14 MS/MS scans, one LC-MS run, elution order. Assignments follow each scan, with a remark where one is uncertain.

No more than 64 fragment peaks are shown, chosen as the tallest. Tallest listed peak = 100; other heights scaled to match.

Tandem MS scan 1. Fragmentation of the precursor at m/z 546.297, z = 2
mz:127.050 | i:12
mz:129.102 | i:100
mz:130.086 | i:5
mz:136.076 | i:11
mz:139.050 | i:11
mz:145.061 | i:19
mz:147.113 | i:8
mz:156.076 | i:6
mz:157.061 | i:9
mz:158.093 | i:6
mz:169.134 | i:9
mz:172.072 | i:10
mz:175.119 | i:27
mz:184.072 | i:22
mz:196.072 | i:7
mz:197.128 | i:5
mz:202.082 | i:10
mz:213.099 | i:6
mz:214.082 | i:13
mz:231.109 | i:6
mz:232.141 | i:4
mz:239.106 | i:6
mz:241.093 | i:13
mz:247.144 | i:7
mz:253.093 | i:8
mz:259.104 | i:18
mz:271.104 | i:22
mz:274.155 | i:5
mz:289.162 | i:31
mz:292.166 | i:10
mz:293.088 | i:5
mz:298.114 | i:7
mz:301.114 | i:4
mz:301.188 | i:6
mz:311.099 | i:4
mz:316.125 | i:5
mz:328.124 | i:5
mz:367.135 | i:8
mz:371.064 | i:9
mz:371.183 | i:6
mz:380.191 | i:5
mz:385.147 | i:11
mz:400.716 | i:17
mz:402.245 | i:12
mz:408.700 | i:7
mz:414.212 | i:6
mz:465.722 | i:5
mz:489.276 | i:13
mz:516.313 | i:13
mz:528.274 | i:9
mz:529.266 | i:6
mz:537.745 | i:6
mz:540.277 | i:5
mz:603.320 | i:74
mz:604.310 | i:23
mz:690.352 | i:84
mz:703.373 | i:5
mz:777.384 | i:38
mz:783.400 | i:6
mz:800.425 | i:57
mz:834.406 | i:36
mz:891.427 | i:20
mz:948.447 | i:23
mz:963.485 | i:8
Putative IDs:
  KYPVSQQNK - confident
Cleavages seen: 5 of 8; Organism: Homo sapiens; Stretches of unproven order: P3-V4, S5-Q6, Q7-N8
Interpreted peaks: y1 at 147.11, y5 at 604.31, y7 at 800.43, y7++ at 400.72, y8 at 963.49, b2 at 292.17, b6 at 703.37, y1-H2O at 129.10, y1-NH3 at 130.09, y7-NH3 at 783.40, b2-H2O at 274.16, immonium Y at 136.08

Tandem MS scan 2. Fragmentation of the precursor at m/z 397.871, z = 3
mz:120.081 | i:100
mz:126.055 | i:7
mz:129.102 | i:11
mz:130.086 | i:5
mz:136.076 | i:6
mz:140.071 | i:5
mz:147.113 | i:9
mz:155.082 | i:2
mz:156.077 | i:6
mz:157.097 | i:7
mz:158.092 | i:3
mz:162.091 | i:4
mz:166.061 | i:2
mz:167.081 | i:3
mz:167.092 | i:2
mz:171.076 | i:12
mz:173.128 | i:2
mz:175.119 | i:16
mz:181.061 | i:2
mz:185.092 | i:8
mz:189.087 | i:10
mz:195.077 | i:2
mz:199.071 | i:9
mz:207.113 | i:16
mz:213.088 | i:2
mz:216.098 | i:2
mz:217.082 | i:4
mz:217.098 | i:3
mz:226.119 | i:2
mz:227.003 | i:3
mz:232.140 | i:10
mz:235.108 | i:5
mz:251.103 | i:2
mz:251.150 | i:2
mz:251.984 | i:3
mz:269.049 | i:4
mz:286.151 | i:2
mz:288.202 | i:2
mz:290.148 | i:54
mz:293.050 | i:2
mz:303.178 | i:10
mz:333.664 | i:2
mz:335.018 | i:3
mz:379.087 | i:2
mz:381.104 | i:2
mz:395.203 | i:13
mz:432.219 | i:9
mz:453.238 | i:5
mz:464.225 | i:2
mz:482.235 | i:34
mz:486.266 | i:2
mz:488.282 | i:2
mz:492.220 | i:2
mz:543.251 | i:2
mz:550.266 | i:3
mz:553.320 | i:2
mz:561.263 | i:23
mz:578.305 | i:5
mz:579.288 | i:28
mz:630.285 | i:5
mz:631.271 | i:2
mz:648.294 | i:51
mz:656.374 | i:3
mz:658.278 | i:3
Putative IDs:
  VDGPRSPSYGR selected as M+1 - confident
Cleavages seen: 6 of 10; Organism: Homo sapiens; Stretches of unproven order: V1-R5
Interpreted peaks: y1 at 175.12, y2 at 232.14, y3 at 395.20, y4 at 482.24, y5 at 579.29, y5++ at 290.15, y6++ at 333.66, y1-NH3 at 158.09, y4-H2O at 464.23, immonium Y at 136.08

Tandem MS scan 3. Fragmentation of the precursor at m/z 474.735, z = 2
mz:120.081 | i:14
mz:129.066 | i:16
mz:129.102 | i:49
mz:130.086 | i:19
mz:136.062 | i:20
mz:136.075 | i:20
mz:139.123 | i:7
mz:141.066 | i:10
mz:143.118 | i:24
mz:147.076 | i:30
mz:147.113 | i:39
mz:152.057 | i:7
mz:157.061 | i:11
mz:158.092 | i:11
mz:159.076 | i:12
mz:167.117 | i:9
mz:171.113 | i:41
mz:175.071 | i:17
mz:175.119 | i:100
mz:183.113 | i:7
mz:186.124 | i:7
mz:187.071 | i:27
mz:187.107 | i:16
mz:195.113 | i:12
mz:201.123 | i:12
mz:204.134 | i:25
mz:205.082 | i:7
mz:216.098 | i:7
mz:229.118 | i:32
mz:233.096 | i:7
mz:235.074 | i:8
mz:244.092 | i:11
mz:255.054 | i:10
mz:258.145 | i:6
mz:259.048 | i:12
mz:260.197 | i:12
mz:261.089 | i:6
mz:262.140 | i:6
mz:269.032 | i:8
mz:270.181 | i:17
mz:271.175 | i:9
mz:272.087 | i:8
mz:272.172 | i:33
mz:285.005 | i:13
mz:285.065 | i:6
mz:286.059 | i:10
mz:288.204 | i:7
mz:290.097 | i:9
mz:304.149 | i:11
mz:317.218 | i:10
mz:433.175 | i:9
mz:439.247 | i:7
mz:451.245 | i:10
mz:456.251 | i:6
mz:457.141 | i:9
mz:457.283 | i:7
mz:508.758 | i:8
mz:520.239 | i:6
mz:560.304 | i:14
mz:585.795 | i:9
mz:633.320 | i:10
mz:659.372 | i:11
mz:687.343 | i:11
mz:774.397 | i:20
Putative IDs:
  SSDVDQLGK - confident
Cleavages seen: 6 of 8; Organism: Homo sapiens; Stretches of unproven order: D5-Q6
Interpreted peaks: y1 at 147.11, y2 at 204.13, y3 at 317.22, y5 at 560.30, y6 at 659.37, y7 at 774.40, b2 at 175.07, b3 at 290.10, y1-H2O at 129.10, y1-NH3 at 130.09, y2-H2O at 186.12, y2-NH3 at 187.11, b2-H2O at 157.06, b3-H2O at 272.09, a2 at 147.08

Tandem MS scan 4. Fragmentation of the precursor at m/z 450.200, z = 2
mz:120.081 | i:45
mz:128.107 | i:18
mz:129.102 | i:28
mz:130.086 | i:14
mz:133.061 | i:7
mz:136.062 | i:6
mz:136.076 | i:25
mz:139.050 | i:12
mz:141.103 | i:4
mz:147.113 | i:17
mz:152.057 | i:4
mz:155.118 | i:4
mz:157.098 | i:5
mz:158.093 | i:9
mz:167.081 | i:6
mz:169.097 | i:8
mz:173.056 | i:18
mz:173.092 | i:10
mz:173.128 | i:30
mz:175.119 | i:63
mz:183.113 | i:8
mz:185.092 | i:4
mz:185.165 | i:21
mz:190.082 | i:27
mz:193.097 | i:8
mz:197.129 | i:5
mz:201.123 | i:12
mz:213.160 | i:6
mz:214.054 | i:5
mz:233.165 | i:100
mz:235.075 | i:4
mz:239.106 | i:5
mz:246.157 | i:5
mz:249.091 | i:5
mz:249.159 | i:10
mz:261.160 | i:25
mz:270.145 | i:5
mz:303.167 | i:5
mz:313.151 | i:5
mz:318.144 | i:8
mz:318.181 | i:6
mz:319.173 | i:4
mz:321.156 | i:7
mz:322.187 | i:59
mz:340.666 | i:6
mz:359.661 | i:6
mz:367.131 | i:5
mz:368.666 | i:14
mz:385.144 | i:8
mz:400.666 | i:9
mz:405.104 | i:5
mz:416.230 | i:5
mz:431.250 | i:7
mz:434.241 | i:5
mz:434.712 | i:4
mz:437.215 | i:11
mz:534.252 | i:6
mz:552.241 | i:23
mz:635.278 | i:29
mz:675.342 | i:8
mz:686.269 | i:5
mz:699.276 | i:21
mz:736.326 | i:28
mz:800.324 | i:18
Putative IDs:
  VTM(ox)DDFR - confident
Cleavages seen: 6 of 6; Organism: Homo sapiens; Stretches of unproven order: none
Interpreted peaks: y1 at 175.12, y2 at 322.19, y3 at 437.22, y4 at 552.24, y5 at 699.28, y6 at 800.32, y6++ at 400.67, b2 at 201.12, y1-NH3 at 158.09, y5-CH4SO at 635.28, y6-CH4SO at 736.33, y6-CH4SO++ at 368.67, b2-H2O at 183.11, a2 at 173.13, immonium F at 120.08

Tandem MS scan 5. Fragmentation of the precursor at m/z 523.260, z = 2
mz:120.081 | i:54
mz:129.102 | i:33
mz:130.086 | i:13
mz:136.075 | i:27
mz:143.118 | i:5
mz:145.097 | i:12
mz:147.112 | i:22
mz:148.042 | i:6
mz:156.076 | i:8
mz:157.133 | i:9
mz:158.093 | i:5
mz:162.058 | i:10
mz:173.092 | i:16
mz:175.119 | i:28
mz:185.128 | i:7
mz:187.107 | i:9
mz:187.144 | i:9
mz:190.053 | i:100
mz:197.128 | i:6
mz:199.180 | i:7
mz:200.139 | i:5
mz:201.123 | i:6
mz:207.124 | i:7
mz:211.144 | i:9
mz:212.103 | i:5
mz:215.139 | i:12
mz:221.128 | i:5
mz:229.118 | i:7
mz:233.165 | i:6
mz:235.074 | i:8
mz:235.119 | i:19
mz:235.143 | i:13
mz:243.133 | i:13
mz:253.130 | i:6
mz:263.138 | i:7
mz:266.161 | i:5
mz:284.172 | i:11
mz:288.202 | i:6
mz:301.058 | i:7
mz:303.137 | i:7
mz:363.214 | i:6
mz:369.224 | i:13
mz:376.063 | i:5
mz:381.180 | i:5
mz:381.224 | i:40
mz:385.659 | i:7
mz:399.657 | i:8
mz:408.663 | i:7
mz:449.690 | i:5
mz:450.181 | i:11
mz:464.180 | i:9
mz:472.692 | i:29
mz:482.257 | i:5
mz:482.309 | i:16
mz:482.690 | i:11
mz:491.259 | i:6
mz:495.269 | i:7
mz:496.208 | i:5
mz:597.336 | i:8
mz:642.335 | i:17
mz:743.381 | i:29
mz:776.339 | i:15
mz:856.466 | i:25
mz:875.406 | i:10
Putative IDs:
  (ac)-M(ox)LTFNPHK - fairly confident
Cleavages seen: 7 of 7; Stretches of unproven order: none
Interpreted peaks: y1 at 147.11, y2 at 284.17, y3 at 381.22, y4 at 495.27, y5 at 642.34, y6 at 743.38, y7 at 856.47, b1 at 190.05, b2 at 303.14, y1-H2O at 129.10, y1-NH3 at 130.09, y2-H2O at 266.16, y3-H2O at 363.21, a1 at 162.06, prec-CH4SO++ at 491.26, immonium F at 120.08

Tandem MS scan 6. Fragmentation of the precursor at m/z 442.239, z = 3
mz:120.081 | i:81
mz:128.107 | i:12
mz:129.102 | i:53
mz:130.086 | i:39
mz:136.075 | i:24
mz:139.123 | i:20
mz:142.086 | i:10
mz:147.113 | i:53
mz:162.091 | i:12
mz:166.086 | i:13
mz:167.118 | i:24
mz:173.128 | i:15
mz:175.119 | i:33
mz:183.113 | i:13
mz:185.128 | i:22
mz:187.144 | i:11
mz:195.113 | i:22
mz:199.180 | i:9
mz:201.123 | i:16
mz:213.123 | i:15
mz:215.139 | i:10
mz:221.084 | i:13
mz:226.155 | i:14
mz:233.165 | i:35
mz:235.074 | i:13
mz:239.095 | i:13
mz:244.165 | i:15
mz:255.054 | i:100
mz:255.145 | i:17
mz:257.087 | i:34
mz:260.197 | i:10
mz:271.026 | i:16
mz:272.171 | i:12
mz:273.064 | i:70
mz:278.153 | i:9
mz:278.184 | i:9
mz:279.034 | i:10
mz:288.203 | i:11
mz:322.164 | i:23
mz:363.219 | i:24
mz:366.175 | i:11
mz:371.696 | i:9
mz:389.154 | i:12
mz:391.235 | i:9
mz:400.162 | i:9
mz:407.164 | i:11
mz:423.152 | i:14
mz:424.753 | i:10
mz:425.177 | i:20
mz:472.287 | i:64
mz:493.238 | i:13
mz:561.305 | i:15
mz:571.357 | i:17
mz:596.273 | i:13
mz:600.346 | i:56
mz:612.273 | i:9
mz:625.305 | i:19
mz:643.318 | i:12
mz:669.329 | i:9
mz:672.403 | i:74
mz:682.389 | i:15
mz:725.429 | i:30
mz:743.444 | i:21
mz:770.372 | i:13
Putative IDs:
  VM(ox)IDHIPNTIR - doubtful
  TVSYTTEVSLPK - doubtful
Different peptides fit this precursor.
Interpreted peaks (best match): y1 at 175.12, y2 at 288.20, y5 at 600.35, b5 at 612.27, b2-CH4SO at 183.11

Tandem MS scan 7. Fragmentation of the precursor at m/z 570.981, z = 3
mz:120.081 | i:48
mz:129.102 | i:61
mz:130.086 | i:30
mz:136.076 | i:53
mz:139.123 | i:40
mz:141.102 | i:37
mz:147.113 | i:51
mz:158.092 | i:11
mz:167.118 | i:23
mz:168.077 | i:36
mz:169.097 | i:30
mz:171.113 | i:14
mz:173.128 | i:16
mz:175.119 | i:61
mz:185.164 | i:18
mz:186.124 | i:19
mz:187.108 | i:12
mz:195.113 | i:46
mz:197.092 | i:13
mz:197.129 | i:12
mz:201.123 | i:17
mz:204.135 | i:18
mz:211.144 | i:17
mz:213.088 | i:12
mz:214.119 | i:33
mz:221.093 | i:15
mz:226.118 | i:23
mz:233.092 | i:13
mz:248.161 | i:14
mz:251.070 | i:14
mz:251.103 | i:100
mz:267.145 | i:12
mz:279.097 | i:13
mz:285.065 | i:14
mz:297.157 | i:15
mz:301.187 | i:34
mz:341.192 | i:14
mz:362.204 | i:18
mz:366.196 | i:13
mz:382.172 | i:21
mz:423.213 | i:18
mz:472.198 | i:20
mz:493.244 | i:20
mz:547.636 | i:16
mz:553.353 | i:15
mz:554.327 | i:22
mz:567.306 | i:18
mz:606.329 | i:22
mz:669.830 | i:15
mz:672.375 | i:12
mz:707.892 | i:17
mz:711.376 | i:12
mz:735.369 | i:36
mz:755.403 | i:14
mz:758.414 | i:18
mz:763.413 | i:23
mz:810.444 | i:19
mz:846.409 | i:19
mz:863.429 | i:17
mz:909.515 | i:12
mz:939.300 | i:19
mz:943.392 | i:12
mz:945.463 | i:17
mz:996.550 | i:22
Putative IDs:
  APQAPLHSVVQ(deam)QLHGK - tentative
  APQAPLHSVVQQ(deam)LHGK - tentative
Positional isomers that this scan does not fully resolve.
Organism: Homo sapiens
Interpreted peaks (best match): y1 at 147.11, y2 at 204.14, y3 at 341.19, y6 at 711.38, y7 at 810.44, y8 at 909.52, y9 at 996.55, y10++ at 567.31, y12++ at 672.38, y13++ at 707.89, b2 at 169.10, b3 at 297.16, y1-H2O at 129.10, y1-NH3 at 130.09, y2-H2O at 186.12, y2-NH3 at 187.11, y14-NH3++ at 763.41, a2 at 141.10

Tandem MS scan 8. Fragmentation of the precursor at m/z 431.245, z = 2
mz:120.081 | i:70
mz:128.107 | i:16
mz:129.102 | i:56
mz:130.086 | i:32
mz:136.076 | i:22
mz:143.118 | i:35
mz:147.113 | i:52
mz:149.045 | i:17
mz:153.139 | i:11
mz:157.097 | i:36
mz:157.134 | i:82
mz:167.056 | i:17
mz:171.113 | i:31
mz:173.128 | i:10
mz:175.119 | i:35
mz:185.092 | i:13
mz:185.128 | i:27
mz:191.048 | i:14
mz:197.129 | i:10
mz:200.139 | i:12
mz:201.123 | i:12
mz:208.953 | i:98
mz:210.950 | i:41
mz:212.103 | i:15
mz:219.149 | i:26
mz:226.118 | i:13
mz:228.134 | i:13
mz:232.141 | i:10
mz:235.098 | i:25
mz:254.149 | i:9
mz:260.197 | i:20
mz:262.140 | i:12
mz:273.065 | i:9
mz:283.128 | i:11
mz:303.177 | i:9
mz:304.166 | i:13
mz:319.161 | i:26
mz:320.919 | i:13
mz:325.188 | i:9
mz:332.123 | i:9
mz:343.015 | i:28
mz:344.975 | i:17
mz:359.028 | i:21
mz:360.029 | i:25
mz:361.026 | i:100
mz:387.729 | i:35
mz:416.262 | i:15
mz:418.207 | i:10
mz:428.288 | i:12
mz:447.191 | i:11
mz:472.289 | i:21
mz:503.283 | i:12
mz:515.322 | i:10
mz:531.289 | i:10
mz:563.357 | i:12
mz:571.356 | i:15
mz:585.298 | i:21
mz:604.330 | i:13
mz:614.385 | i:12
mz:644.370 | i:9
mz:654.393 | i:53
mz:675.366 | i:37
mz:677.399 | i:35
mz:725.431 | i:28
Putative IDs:
  SPNLW(kyn)LK - fairly confident
Cleavages seen: 5 of 6; Organism: Homo sapiens; Stretches of unproven order: L4-W5
Interpreted peaks: y1 at 147.11, y2 at 260.20, y4 at 563.36, y5 at 677.40, y6++ at 387.73, b2 at 185.09, y1-H2O at 129.10, y1-NH3 at 130.09, a2 at 157.10

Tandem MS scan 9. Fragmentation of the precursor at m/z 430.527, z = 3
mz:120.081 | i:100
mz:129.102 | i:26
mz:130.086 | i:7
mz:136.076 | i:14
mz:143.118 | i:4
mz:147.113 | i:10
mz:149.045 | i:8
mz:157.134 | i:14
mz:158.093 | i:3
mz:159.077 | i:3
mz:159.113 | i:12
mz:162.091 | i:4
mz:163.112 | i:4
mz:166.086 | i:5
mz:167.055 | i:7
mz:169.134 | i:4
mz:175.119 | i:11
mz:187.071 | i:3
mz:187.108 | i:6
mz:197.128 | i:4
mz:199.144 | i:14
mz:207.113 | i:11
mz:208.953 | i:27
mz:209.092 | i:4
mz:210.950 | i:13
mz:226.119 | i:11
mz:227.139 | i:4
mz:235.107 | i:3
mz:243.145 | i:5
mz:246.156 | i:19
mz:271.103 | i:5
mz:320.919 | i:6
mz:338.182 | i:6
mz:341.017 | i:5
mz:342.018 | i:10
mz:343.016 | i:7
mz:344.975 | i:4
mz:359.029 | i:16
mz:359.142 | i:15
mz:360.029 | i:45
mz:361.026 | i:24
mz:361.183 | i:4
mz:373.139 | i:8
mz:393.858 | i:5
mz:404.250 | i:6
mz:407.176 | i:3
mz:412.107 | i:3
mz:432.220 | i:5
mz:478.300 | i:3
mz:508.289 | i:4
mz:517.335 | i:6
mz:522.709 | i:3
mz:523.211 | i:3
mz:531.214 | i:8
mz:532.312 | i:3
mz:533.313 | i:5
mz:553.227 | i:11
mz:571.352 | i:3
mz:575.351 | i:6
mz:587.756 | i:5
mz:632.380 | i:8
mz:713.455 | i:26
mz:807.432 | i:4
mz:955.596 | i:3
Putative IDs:
  ALYETELADAR + a calcium ion in place of two protons (+37.947 Da) (site open) - tentative
Interpreted peaks: y1 at 175.12, y2 at 246.16, y3 at 361.18, y4 at 432.22, y7++ at 407.18, y9++ at 553.23, y1-NH3 at 158.09, a2 at 157.13, immonium Y at 136.08

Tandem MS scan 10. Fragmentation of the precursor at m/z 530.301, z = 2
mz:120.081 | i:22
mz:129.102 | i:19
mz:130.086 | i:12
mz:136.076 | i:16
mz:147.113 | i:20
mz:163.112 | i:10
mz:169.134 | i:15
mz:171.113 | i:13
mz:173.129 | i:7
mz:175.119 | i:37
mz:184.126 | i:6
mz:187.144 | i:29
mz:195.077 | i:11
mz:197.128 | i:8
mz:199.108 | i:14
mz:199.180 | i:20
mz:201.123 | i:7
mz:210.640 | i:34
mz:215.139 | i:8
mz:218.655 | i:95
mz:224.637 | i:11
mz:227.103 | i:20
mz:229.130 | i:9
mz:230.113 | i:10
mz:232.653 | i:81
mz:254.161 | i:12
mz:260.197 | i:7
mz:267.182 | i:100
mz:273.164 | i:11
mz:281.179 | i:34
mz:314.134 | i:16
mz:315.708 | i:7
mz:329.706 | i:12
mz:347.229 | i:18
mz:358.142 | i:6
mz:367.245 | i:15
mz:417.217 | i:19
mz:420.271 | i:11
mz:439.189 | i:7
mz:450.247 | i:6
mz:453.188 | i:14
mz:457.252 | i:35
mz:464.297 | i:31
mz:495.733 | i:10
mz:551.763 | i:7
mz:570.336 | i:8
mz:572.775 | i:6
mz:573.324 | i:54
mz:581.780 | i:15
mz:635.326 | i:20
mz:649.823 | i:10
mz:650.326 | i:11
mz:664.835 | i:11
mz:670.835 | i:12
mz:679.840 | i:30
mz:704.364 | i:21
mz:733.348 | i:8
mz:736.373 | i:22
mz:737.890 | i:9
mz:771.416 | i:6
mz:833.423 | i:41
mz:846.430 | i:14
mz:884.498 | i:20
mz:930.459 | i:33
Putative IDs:
  LLPTNAFGAR - confident
Cleavages seen: 5 of 9; Organism: Homo sapiens; Stretches of unproven order: N5-A6, F7-A9
Interpreted peaks: y1 at 175.12, y4 at 450.25, y6 at 635.33, y7 at 736.37, y8 at 833.42, y8++ at 417.22, y2-NH3 at 229.13, a2 at 199.18, immonium F at 120.08

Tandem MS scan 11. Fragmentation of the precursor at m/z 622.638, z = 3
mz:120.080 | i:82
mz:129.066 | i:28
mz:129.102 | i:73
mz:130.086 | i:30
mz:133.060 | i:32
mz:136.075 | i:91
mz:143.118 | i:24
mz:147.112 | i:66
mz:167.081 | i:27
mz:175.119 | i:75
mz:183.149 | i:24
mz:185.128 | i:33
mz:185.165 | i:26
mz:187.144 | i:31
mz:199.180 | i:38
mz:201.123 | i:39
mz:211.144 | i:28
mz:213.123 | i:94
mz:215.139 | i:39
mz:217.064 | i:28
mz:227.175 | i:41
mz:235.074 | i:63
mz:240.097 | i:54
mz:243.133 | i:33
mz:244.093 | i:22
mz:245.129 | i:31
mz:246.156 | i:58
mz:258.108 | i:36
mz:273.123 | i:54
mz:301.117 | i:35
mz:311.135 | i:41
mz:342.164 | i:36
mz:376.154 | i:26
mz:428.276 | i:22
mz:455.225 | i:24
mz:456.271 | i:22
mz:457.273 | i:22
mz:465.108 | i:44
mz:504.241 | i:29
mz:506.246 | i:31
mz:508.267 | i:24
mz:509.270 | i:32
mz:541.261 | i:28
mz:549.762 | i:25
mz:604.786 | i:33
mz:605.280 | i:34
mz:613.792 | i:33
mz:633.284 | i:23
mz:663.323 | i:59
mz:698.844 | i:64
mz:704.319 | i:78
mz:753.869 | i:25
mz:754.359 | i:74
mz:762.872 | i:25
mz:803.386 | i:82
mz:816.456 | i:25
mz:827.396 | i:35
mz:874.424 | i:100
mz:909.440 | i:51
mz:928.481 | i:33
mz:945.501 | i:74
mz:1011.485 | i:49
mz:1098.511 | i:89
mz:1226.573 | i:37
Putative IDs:
  (ac)-GIEQAVQSHAVAEEEAR - leaning
Interpreted peaks: y1 at 175.12, y2 at 246.16, y4 at 504.24, y5 at 633.28, y6 at 704.32, y7 at 803.39, y8 at 874.42, y9 at 1011.49, y9++ at 506.25, y10 at 1098.51, y10++ at 549.76, y11 at 1226.57, y11++ at 613.79, y12++ at 663.32, y13++ at 698.84, y14++ at 762.87, y15++ at 827.40, b2 at 213.12, b3 at 342.16, b5 at 541.26, y11-H2O++ at 604.79, y11-NH3++ at 605.28, y14-H2O++ at 753.87, y14-NH3++ at 754.36, a2 at 185.13, internal-IE-CO at 215.14, internal-EQ-H2O at 240.10, internal-IE at 243.13, internal-EQ at 258.11

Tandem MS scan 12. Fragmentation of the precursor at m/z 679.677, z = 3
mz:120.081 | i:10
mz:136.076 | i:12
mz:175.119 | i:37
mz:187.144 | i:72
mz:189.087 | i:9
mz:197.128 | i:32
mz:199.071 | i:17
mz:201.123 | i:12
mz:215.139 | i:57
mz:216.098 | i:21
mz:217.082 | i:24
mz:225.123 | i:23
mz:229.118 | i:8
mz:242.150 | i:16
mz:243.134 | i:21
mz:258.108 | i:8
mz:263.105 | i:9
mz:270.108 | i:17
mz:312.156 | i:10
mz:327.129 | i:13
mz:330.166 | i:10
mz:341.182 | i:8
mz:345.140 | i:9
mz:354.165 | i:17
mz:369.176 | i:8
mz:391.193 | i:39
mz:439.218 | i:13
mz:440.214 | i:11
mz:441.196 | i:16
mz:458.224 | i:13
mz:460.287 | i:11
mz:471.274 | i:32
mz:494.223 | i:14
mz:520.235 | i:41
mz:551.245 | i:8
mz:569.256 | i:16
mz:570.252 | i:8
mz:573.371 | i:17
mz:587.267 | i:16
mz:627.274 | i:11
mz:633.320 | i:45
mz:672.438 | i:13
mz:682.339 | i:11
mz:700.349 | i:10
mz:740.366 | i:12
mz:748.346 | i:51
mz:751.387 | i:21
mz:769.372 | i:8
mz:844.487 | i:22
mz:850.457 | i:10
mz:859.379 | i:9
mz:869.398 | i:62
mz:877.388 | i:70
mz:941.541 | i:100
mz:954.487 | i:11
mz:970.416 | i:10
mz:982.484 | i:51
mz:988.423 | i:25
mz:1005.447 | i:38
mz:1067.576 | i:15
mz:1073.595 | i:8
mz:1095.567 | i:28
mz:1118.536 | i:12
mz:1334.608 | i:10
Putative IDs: no reliable match

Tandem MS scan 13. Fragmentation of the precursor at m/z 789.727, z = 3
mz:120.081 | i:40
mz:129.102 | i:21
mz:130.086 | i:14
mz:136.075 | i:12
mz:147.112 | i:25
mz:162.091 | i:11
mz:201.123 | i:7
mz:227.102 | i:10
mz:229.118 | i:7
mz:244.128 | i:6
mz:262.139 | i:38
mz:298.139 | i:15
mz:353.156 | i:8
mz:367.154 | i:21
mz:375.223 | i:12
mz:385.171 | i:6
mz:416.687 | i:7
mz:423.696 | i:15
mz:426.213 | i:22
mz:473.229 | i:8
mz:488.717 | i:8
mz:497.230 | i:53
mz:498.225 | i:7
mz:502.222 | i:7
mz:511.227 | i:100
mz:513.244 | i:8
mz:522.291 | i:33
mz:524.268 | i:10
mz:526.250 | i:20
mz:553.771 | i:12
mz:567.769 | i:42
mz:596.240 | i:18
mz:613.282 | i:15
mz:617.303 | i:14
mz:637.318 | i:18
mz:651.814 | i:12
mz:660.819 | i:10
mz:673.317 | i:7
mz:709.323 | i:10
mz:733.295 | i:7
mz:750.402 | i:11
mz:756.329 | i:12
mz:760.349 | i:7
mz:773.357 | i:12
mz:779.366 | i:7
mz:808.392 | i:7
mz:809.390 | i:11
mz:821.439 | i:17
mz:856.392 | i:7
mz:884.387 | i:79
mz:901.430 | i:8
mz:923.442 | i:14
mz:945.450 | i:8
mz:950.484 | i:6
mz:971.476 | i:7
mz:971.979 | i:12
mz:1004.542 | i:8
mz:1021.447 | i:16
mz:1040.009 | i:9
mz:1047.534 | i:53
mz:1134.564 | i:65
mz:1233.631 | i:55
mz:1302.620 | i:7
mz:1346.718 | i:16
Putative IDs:
  (ac)-FVHSENQHLVSPEALDFLDK - leaning
Interpreted peaks: y1 at 147.11, y2 at 262.14, y3 at 375.22, y4 at 522.29, y5 at 637.32, y6 at 750.40, y7 at 821.44, y8 at 950.48, y9 at 1047.53, y9++ at 524.27, y10 at 1134.56, y11 at 1233.63, y12 at 1346.72, y17++ at 971.48, y18++ at 1040.01, b3 at 426.21, b4 at 513.24, b6 at 756.33, b7 at 884.39, b8 at 1021.45, b8++ at 511.23, b9++ at 567.77, b10++ at 617.30, b11++ at 660.82, b14++ at 809.39, b16++ at 923.44, y1-H2O at 129.10, y1-NH3 at 130.09, y2-H2O at 244.13, b8-H2O++ at 502.22, b11-H2O at 1302.62, b11-H2O++ at 651.81, a1 at 162.09, a7 at 856.39, internal-LD-CO at 201.12, internal-PE at 227.10, internal-LD at 229.12, internal-PEA at 298.14, internal-SPEA at 385.17, internal-PEALD at 526.25, internal-PEALDF at 673.32, immonium F at 120.08, y17++ isotope at 971.98

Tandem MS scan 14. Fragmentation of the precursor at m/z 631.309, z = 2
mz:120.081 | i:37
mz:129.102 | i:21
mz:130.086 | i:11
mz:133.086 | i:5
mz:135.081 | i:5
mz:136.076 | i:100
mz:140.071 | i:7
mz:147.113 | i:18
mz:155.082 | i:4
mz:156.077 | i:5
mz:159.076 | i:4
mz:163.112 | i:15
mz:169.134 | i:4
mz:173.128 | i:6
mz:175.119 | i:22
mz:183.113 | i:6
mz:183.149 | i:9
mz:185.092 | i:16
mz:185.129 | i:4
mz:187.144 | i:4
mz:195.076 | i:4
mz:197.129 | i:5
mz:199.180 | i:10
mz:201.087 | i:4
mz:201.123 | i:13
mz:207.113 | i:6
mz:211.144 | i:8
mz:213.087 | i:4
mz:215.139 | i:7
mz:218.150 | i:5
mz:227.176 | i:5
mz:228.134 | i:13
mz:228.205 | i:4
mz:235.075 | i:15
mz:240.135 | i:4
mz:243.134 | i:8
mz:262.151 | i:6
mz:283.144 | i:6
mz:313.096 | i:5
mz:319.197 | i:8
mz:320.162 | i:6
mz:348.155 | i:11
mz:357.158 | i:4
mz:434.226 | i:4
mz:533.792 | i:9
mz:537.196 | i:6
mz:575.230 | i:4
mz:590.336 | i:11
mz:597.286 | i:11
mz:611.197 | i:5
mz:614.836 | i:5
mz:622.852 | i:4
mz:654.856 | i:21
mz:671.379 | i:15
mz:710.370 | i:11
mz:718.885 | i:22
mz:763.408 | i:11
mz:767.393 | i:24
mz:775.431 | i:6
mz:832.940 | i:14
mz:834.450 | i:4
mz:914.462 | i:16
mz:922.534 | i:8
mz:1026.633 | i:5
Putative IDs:
  (ac)-AAYFGIYDTAK - fairly confident
Cleavages seen: 9 of 10; Organism: Homo sapiens; Stretches of unproven order: A1-A2
Interpreted peaks: y1 at 147.11, y2 at 218.15, y3 at 319.20, y4 at 434.23, y5 at 597.29, y6 at 710.37, y7 at 767.39, y8 at 914.46, b2 at 185.09, b3 at 348.16, y1-H2O at 129.10, y1-NH3 at 130.09, y2-NH3 at 201.12, a3 at 320.16, immonium F at 120.08, immonium Y at 136.08

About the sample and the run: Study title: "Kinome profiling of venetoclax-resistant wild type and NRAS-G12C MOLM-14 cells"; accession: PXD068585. Source organism: Homo sapiens. The study asks how acute myeloid leukemia cells become resistant to venetoclax and gilteritinib, with RAS pathway stimulation as the suspected cause. Kinome profiling by multiplexed kinase inhibitor bead enrichment compared MOLM-14 cells with wild type or G12C-mutant NRAS, either treatment-naive or venetoclax resistant. Sample details: strain: MOLM-14; material: cells; genotype: NRAS G12C; extract: multiplexed kinase inhibitor bead enrichment. Digestion enzyme: trypsin. Fragmentation: HCD; instrument: Q Exactive HF.